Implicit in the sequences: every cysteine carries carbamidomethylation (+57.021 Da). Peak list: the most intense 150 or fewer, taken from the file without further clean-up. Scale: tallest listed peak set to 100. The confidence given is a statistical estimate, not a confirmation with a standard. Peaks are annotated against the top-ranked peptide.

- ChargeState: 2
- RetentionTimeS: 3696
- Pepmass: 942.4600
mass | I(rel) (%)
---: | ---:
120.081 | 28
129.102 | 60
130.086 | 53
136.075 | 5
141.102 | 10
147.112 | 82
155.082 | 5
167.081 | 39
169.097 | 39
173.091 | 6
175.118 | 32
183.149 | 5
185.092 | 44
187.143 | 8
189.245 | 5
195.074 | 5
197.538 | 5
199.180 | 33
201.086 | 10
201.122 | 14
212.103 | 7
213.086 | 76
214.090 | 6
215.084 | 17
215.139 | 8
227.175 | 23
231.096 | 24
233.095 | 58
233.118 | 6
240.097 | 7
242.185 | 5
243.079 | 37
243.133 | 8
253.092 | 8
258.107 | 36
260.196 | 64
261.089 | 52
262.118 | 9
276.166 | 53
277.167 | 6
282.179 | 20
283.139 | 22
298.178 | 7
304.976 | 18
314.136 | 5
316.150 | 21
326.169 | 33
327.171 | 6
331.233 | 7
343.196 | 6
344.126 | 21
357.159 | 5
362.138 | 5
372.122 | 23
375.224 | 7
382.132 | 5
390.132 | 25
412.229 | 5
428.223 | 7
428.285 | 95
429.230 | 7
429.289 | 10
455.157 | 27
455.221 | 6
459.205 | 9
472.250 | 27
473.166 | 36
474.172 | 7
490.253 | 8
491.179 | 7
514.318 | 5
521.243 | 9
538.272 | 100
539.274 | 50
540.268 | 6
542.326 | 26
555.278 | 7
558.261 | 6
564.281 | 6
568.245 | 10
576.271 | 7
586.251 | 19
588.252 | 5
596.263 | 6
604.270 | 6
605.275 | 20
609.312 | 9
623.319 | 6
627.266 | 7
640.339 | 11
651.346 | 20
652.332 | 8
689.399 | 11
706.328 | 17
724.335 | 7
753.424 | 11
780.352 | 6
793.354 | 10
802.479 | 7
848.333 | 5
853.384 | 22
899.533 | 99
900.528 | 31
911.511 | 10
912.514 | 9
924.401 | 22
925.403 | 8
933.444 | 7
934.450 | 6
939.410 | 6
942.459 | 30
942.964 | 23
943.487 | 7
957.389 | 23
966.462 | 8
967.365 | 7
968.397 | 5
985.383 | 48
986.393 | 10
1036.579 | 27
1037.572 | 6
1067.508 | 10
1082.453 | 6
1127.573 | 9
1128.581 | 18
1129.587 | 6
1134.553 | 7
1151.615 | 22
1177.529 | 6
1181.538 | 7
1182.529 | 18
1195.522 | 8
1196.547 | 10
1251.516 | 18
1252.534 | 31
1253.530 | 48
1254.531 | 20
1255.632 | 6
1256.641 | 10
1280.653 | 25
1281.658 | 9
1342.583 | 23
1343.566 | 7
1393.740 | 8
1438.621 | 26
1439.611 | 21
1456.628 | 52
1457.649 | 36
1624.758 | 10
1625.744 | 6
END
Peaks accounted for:
m/z 147.112: y1
m/z 260.196: y2
m/z 331.233: y3
m/z 428.285: y4
m/z 542.326: y5
m/z 689.399: y6
m/z 802.479: y7
m/z 899.533: y8
m/z 1036.579: y9
m/z 1151.615: y10
m/z 1280.653: y11
m/z 1393.740: y12
m/z 261.089: b2
m/z 390.132: b3
m/z 491.179: b4
m/z 604.270: b5
m/z 848.333: b7
m/z 985.383: b8
m/z 1082.453: b9
m/z 1195.522: b10
m/z 1342.583: b11
m/z 1456.628: b12
m/z 129.102: y1-18
m/z 130.086: y1-17
m/z 242.185: y2-18
m/z 243.079: b2-18
m/z 372.122: b3-18
m/z 473.166: b4-18
m/z 586.251: b5-18
m/z 1438.621: b12-18
m/z 233.095: a2
m/z 362.138: a3
m/z 576.271: a5
m/z 957.389: a8
m/z 933.444: precursor-18^2
m/z 942.459: precursor^2
m/z 141.102: int PA-28
m/z 169.097: int PA
m/z 187.143: int TL-28
m/z 212.103: int NP
m/z 213.086: int ET-18
m/z 215.139: int TL
m/z 231.096: int ET
m/z 243.133: int LE
m/z 253.092: int DH
m/z 262.118: int FN
m/z 282.179: int PAI
m/z 283.139: int NPA
m/z 382.132: int EDH
m/z 459.205: int TLED
m/z 472.250: int PIFN
m/z 640.339: int PIFNPA
m/z 120.081: immonium F
m/z 214.090: int ET-18 M+1
m/z 429.289: y4 M+1
m/z 474.172: b4-18 M+1
m/z 900.528: y8 M+1
m/z 942.964: precursor^2 M+1
m/z 986.393: b8 M+1
m/z 1281.658: y11 M+1
Candidates, best first:
* EMETLEDHPIFNPAIK (secure)
Modified residues: none
Monoisotopic mass: 1882.9135 Da
Error: -4.3 ppm
Backbone bonds with an ion: 14 of 15
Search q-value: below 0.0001
Protein match: ATP-dependent RNA helicase DHX29 (Dhx29, Q6PGC1)
Position in protein: 301-316
Neutral mass: 1882.905 Da

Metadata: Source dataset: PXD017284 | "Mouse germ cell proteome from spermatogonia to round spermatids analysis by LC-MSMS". Biological source: Mus musculus. The proteins had been digested by trypsin. Instrument: Q Exactive HF (fragmentation by HCD).